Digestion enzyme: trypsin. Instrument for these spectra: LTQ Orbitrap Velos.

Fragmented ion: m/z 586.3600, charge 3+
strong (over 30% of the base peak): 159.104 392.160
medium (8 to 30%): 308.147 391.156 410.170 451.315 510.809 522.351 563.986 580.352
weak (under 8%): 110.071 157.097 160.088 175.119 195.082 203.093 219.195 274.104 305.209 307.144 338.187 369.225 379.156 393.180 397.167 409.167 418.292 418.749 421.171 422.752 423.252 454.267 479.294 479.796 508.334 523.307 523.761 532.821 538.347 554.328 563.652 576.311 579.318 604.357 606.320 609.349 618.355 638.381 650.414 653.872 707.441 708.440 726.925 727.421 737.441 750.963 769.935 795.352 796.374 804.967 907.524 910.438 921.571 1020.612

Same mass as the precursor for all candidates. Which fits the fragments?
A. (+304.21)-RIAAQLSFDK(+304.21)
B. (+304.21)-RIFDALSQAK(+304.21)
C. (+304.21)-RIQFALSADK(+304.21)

B
Series b and y, matched ions: 2 for A, 14 for B and 2 for C.

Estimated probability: 0.95
Peak identities: y1 +K(+304.21) = 451.32 | y2 +A = 522.35 | y3 +Q = 650.41 | y4 +S = 737.44 | y4^2 = 369.23 | y6 +AL = 921.57 | b4^2 = 418.75 | b5 +A = 907.52 | b5^2 = 454.27 | b6 +L = 1020.61 | b6^2 = 510.81 | b7^2 +S = 554.33 | b8^2 +Q = 618.36 | b9^2 +A = 653.87 | b8-H2O^2 = 609.35 | precursor-H2O^3 = 580.35 | intact tag = 305.21